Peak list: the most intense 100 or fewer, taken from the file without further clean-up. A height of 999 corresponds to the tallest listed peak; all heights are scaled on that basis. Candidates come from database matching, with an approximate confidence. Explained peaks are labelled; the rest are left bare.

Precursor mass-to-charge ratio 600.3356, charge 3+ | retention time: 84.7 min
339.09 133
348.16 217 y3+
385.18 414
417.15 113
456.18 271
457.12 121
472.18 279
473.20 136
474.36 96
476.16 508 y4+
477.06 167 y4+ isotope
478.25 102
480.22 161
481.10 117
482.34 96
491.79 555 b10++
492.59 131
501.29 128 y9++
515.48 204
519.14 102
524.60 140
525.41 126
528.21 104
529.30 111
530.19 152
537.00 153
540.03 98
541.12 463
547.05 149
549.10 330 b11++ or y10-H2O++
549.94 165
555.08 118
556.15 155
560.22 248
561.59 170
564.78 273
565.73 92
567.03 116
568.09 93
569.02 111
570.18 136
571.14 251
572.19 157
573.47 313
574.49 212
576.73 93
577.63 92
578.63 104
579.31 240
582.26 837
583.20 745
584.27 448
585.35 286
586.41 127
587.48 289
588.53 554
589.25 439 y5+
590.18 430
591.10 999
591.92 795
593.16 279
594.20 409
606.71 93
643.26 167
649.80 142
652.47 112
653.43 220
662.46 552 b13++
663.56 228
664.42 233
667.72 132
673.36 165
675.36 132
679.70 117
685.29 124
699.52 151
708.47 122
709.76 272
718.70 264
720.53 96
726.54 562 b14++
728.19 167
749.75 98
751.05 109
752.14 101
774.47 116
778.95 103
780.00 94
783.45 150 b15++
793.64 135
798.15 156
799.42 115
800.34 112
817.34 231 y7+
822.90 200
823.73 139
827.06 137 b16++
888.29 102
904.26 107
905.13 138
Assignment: DVKN[Deamidated]GLGILADILQNSK
ID confidence: probable
Modified residues: deamidation on N4
Formula: C78H135N21O27
Mass error: +0.7 ppm

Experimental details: Peptides were produced with trypsin as the protease. Fragmentation was done with CID. MS2 resolution: low (0.5 m/z tolerance).